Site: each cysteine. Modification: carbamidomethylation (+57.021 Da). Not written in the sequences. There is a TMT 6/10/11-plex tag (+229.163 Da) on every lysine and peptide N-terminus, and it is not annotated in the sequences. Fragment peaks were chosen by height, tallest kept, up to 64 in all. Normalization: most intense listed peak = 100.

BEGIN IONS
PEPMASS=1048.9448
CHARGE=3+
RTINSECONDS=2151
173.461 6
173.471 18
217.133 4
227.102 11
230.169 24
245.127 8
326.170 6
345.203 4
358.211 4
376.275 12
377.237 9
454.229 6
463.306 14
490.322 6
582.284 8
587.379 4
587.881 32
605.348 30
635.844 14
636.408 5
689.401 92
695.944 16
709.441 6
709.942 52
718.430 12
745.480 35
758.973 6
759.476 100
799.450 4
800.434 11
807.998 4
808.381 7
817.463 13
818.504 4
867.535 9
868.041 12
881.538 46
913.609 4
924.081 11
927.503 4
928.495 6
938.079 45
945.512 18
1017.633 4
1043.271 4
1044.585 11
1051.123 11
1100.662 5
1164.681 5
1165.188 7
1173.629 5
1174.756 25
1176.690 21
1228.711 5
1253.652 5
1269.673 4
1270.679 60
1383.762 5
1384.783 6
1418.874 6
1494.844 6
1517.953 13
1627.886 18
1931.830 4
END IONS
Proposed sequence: FLDLVKPFVPFLPEVQQPESK
Confidence: very strong
PTMs: only the fixed ones | Formula: C143[13C]12H241N28[15N]3O37 | Bond coverage: 18 of 20 | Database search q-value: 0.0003 | Source protein: Translocon Sec61/SecY plug domain-containing protein (CTHT_0069570, G0SHC8) | Organism: Chaetomium thermophilum
Peak assignments: y1 376.275, y2 463.306, y4 689.401, y4++ 345.203, y5 817.463, y6 945.512, y7 1044.585, y8 1173.629, y9 1270.679, y9++ 635.844, y10 1383.762, y12 1627.886, b1 377.237, b2 490.322, b3 605.348, b4 718.430, b6 1174.756, b6++ 587.881, b7++ 636.408, b8 1418.874, b8++ 709.942, b9 1517.953, b9++ 759.476, b10++ 807.998, b11++ 881.538, b12++ 938.079, b14++ 1051.123, b15++ 1100.662, b16++ 1164.681, b17++ 1228.711, y5-H2O 799.450, y5-NH3 800.434, y6-H2O 927.503, y6-NH3 928.495, y9-NH3 1253.652, prec-NH3+++ 1043.271, PF-CO internal 217.133, PE internal 227.102, PF internal 245.127, PEV internal 326.170, PFL internal 358.211, PEVQ internal 454.229, PEVQQ internal 582.284, whole tag 230.169, b16++ isotope 1165.188

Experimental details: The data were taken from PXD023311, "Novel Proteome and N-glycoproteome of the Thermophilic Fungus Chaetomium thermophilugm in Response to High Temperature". Source species: Thermochaetoides thermophila. Sample details: strain: CGMCC 3.17990; material: mycelium; medium: CCM medium; time: 3 days growth; temperature: 30, 50 and 55 °C mixed in one TMT set; fraction: 7. The enzyme used for digestion was trypsin. How were the spectra acquired? On Q Exactive Plus, using HCD.